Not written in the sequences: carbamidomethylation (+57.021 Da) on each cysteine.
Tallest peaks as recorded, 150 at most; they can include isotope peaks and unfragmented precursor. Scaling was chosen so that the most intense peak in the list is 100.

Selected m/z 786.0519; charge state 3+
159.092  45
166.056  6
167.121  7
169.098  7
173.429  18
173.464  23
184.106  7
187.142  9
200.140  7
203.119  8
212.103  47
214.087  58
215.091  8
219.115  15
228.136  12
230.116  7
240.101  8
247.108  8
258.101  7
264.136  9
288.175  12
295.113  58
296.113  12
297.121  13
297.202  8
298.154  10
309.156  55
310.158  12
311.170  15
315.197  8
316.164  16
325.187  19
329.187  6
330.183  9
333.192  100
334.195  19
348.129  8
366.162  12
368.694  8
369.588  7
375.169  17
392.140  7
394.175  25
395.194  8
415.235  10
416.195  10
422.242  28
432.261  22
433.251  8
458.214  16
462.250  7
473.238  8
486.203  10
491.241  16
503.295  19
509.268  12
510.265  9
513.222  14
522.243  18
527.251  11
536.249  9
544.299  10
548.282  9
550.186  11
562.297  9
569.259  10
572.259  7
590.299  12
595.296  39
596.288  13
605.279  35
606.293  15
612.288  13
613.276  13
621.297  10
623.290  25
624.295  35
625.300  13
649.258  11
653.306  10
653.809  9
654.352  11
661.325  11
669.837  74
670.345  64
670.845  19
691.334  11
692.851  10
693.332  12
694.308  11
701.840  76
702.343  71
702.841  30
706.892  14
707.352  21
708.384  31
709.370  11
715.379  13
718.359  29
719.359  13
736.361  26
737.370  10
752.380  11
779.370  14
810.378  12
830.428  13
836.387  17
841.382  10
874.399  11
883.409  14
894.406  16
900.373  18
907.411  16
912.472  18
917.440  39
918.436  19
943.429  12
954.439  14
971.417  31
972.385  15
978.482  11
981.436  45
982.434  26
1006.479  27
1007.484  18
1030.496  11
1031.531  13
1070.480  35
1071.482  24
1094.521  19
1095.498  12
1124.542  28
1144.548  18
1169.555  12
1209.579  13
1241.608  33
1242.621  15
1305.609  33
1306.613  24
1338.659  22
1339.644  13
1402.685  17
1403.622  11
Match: FM[Oxidation]VQTIFAPPNISDM[Oxidation]EAVWK
Assignment confidence: almost certain, 99%
Formula: C108H162N24O31S2 | Theoretical neutral mass: 2355.1279 Da | Precursor error: +2.5 ppm | Explained intensity: 49% | Bonds covered: 14 of 19 | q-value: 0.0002 | From protein: Vesicle-associated membrane protein-associated protein A (Vapa, Q9WV55) | Position in protein: 95-114 | Organism: Mus musculus | Neutral mass: 2355.134 Da
Ion assignments:
159.092	W immonium
295.113	b2
309.156	int. PPN
310.158	int. PPN M+1
316.164	y2-NH3
325.187	int. PNI
330.183	b3-CH4SO
333.192	y2
334.195	y2 M+1
375.169	int. M[Oxidation]VQ
394.175	b3
415.235	y3-NH3
422.242	int. PPNI
432.261	y3
503.295	y4
522.243	b4
527.251	int. PNISD
595.296	a5
605.279	b5-H2O
623.290	b5
653.306	y11²⁺
653.809	y11²⁺ M+1
669.837	y12-CH4SO²⁺
670.345	y12-CH4SO²⁺ M+1
670.845	y12-CH4SO²⁺ M+2
693.332	y12-NH3²⁺
701.840	y12²⁺
702.343	y12²⁺ M+1
702.841	y12²⁺ M+2
715.379	y6-CH4SO
718.359	b6-H2O
719.359	b6-H2O M+1
736.361	b6
737.370	b6 M+1
779.370	y6
894.406	y7
917.440	y8-CH4SO
918.436	y8-CH4SO M+1
981.436	y8
982.434	y8 M+1
1031.531	y18²⁺
1094.521	y9
1305.609	y11
1306.613	y11 M+1
1402.685	y12

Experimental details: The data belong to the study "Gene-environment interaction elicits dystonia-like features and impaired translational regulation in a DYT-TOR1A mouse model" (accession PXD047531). Species of origin: Mus musculus. Experimental condition: material: cerebral cortex; treatment: naive (no nerve injury); fraction: 5. The sample was digested using trypsin. Measured on Orbitrap Fusion (HCD).